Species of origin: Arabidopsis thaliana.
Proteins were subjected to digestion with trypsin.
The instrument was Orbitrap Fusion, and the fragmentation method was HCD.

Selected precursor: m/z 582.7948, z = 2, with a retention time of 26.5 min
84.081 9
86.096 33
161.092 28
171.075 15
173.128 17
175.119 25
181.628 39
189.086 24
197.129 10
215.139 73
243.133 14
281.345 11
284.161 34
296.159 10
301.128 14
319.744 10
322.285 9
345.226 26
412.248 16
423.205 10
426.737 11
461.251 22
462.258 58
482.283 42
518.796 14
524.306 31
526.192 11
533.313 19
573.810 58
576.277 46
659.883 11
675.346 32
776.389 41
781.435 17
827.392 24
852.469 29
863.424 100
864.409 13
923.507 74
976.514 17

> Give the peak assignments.
* 86.10 = Imm-L/I
* 161.09 = a2
* 171.08 = b2-18
* 175.12 = y1
* 189.09 = b2
* 284.16 = b3-18
* 423.21 = y8-18(2+)
* 461.25 = y4
* 576.28 = y5
* 675.35 = y6
* 776.39 = y7
* 863.42 = y8
* 976.51 = y9

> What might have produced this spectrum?
- TSLSTVDSQAR, 99%